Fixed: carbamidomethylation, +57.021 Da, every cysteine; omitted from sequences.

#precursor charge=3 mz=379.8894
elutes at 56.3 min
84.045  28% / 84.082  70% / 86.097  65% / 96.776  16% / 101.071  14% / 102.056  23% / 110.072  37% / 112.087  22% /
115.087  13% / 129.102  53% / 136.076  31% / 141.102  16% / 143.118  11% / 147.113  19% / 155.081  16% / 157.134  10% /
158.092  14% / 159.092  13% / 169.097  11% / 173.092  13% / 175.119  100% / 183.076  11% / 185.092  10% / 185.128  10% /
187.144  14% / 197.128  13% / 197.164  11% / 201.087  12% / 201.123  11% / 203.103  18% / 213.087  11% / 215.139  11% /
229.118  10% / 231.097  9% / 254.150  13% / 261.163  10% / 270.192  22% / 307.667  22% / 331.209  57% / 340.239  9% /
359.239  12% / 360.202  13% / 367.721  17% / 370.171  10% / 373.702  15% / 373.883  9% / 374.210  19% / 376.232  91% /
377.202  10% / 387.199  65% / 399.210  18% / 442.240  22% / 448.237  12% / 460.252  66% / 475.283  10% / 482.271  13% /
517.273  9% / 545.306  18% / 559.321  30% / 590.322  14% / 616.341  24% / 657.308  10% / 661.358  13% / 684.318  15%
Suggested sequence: RLIRPDPDR
Confidence: more likely than not
Alternative assignments: none in contention
Measured neutral mass: 1136.646 Da
Annotated peaks:
ion	m/z
imm. L/I	86.10
imm. R-NH3	112.09
y1-NH3	158.09
y1	175.12
b2	270.19
b6-NH3^2	367.72
y3-NH3	370.17
prec-H2O^3	373.88
prec-NH3^3	374.21
b6^2	376.23
y3	387.20
b8^2	482.27

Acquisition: The sample was digested using trypsin. Fragment spectra were generated by HCD and measured on Q Exactive.